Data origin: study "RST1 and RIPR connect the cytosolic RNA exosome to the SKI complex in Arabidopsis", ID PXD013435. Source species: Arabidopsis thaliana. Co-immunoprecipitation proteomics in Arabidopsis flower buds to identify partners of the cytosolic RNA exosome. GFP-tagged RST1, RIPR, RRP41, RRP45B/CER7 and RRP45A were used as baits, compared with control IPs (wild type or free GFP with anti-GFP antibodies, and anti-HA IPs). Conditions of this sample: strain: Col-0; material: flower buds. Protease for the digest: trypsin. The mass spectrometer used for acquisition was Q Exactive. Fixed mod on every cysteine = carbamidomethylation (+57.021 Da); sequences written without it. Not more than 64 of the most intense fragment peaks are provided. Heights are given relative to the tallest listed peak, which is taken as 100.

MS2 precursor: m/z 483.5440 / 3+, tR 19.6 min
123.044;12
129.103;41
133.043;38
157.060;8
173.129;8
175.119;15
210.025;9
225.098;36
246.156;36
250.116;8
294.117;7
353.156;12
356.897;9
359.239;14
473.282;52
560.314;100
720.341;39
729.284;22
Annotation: 175.12 = y1 +R; 246.16 = y2 +A; 359.24 = y3 +L; 473.28 = y4 +N; 560.31 = y5 +S; 720.34 = y6 +C; 225.10 = b2 +SH; 353.16 = b3 +Q; 729.28 = b7; 133.04 = immonium C(cam)
Possible peptides:
1) SHQSSSDCSNLAR (0.99)
Calculated mass: 1447.6110 Da
Error: -0.6 ppm
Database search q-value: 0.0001